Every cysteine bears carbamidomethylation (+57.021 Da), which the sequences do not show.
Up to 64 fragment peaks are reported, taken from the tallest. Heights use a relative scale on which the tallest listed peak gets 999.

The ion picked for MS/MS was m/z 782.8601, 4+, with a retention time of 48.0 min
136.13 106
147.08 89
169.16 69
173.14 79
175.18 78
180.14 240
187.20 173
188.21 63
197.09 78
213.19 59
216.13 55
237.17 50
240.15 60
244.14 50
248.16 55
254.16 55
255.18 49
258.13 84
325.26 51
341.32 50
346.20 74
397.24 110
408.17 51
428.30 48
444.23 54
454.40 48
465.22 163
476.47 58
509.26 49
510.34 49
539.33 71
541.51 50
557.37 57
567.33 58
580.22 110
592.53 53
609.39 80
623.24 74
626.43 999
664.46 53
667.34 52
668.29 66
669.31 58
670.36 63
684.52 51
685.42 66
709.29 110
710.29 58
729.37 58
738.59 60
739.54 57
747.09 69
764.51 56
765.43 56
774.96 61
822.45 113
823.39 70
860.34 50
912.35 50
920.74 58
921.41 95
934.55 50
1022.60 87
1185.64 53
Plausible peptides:
1) LM[+15.9949]GSNEGEFKAEGNSKFTYTVLEDGCTK: 0.90
Modifications: oxidation on M2 | Chemical formula: C133H206N34O49S2 | Monoisotopic mass: 3127.4114 Da | Precursor mass error: -0.0 ppm | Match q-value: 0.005 | Protein match: Collagen alpha-1(III) chain (Col3a1, P08121) | Position in protein: 1390-1417 | Organism: Mus musculus | Precursor neutral mass: 3127.411 Da
Fragment assignments: Y immonium 136.13 | y1+ 147.08 | y2+ 248.16 | y3+ 408.17 | y4+ 465.22 | y5+ 580.22 | y6+ 709.29 | y6+ M+1 710.29 | y7+ 822.45 | y7+ M+1 823.39 | y8+ 921.41 | y9+ 1022.60 | y10+ 1185.64

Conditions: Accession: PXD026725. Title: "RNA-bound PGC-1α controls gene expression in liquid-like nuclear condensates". Species of origin: Mus musculus. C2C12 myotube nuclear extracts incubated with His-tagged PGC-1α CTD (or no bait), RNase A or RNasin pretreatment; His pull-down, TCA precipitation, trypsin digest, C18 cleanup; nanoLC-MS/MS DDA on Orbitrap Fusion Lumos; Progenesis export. Proteins were subjected to digestion with trypsin. The fragment scans are low resolution (about ±0.5 m/z).